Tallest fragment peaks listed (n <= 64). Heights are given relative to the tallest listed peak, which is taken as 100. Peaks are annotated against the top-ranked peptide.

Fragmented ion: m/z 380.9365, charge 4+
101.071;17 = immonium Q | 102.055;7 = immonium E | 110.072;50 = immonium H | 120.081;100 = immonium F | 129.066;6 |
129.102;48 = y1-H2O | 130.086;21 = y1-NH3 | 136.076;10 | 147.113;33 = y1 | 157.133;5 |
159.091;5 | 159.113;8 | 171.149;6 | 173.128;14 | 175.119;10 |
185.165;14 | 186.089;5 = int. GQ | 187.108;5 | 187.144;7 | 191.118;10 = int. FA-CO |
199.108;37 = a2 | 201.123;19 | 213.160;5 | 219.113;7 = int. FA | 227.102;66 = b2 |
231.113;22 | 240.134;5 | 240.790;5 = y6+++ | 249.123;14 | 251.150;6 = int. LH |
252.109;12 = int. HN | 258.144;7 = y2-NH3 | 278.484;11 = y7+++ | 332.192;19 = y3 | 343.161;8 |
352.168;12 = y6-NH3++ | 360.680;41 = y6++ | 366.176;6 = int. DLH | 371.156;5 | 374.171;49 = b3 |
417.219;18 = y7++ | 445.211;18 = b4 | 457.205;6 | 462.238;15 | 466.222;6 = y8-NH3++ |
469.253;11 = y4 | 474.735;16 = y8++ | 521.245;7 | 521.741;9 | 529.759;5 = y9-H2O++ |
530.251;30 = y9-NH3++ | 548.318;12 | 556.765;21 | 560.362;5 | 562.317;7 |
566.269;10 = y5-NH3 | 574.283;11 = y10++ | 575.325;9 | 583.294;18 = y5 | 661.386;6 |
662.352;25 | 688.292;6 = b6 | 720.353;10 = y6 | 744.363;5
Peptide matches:
- PEFAQDLHNHGQK: 0.99
Modifications: none
Explained intensity: 71%
Observed mass: 1519.717 Da
Residues whose order the peaks leave open: P1-E2, G11-Q12

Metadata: Sample from Mus musculus. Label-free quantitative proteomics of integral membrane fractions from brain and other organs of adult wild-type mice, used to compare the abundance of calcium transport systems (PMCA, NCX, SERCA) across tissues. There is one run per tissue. The sample: genotype: wild type; material: intestine; extract: integral membrane fraction (carbonate-extracted); time: adult. enzyme=trypsin.